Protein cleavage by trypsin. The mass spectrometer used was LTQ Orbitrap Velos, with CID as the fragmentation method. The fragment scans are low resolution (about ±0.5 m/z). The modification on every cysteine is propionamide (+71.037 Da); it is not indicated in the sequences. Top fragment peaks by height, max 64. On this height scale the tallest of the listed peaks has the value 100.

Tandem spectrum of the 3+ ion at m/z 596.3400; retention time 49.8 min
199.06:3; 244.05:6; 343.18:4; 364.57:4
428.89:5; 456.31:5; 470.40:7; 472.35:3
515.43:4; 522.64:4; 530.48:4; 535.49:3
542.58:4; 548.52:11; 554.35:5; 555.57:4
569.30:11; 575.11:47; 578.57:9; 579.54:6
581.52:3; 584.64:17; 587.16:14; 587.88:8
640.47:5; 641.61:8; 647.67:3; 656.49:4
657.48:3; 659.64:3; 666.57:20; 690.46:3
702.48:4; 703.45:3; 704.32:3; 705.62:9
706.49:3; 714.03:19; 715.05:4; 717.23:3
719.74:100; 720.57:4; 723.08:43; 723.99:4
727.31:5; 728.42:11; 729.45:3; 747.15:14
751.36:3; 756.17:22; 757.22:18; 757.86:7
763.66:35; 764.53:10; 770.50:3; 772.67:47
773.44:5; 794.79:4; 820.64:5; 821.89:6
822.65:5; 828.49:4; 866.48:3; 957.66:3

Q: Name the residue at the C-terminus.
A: Arginine, i.e. R.

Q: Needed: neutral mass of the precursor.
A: 1785.998 Da, obtained as 3 × (m/z − 1.00728).

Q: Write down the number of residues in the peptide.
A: A total of 16 residues.

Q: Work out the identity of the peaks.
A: 244.05 b3, 343.18 b4, 456.31 b5, 472.35 y8++, 530.48 b10++, 548.52 y14+++, 666.57 y11++, 714.03 y12-H2O++, 723.08 y12++, 728.42 y6, 729.45 y6 M+1, 763.66 y13-H2O++, 772.67 y13++

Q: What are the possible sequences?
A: SGVVICLTSKPETILR (prob. 0.99)

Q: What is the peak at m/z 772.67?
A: The ion at m/z 772.67 is y13++, corresponding to the last 13 residues (VICLTSKPETILR), charge 2+.

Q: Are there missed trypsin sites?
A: It has none.